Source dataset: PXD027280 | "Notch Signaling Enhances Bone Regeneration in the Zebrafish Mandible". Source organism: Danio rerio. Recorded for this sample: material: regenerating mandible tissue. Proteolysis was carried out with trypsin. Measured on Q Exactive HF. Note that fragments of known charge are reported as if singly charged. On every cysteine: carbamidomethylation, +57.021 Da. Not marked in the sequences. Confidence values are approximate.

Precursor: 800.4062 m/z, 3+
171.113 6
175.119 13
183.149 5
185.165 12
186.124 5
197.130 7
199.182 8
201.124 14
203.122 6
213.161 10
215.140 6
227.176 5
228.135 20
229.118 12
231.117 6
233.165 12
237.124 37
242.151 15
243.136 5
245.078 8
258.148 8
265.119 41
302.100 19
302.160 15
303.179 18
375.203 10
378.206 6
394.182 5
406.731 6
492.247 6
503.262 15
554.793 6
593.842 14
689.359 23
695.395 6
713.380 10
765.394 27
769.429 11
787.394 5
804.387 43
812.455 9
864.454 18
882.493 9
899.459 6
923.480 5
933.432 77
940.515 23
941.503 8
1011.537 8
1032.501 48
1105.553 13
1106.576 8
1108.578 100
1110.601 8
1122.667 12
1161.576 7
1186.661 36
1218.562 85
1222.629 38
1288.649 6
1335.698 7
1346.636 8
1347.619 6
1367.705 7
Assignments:
y1	175.12
y3	375.20
y4	503.26
y6	689.36
y7	804.39
y8	933.43
y9	1032.50
y11	1218.56
y12	1346.64
b4++	243.14
b6	713.38
b7	812.46
b7++	406.73
b8	940.52
b12	1367.71
b16++	899.46
y7-NH3++	394.18
y20-H2O++	1105.55
b8-NH3	923.48
Leading candidate: (carb)-KLEADLVQIQGEVEDSVQEAR
Probability: 50%
Other contenders: K(carb)LEADLVQIQGEVEDSVQEAR [10%]
Measured neutral mass: 2398.197 Da